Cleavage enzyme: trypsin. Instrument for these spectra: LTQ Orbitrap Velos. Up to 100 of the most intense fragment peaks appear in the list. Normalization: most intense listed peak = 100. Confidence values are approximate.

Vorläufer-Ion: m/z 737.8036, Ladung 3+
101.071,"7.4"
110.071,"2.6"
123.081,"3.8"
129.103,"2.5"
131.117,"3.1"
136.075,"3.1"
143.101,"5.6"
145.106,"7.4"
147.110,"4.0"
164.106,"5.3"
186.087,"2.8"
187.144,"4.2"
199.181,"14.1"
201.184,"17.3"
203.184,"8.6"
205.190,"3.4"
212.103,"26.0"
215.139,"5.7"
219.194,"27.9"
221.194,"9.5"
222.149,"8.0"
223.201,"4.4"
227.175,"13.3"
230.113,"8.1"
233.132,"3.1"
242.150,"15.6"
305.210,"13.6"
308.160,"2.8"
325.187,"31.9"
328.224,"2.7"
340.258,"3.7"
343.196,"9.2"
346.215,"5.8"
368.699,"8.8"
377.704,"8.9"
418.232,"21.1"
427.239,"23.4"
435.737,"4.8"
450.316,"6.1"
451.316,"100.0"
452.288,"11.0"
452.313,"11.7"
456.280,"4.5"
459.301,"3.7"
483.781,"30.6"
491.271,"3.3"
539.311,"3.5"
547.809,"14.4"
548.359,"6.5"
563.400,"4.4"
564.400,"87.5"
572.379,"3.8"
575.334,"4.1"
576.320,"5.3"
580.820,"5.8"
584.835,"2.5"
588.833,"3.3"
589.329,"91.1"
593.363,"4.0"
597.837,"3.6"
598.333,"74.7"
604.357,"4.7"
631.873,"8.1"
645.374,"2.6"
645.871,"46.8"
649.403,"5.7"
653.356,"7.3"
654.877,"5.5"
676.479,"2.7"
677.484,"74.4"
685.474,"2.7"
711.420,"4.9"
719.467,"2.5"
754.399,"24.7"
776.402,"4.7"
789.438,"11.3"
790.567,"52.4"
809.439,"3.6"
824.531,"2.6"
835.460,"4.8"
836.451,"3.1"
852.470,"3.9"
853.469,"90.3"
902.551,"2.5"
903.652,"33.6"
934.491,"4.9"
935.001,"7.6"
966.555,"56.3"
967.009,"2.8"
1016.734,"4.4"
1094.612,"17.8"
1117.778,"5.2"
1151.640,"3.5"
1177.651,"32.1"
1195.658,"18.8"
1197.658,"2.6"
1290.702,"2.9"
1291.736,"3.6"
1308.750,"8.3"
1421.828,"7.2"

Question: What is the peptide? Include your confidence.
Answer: [iTRAQ8plex]-FSNTVLQTLLILLK[iTRAQ8plex]
Assignment confidence: 99%

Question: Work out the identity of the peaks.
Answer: immonium Q 101.071, internal TL-CO 187.144, internal LL-CO 199.181, internal QT-H2O 212.103, internal TL 215.139, internal LL 227.175, internal QT 230.113, internal LQ 242.150, cleaved tag 305.210, internal LQT-H2O 325.187, internal TLL 328.224, internal LLI 340.258, internal LQT 343.196, y(1) 451.316, internal LQTL 456.280, b(2) 539.311, y(2) 564.400, b(3) 653.356, y(3) 677.484, b(4) 754.399, y(4) 790.567, b(5)-H2O 835.460, b(5) 853.469, y(5) 903.652, b(6) 966.555, y(6) 1016.734, b(7) 1094.612, y(7) 1117.778, b(8)-H2O 1177.651, b(8) 1195.658, b(9) 1308.750, b(10) 1421.828

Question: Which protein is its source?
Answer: Vesicle-fusing ATPase (PHATRDRAFT_12620, B7G0L9), residues 412 to 425.

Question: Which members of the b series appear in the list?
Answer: b2, b3, b4, b5, b6, b7, b8, b9 and b10.

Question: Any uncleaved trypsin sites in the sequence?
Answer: No missed sites.

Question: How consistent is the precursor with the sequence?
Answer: The error is +1.2 ppm relative to the theoretical m/z of 737.8027.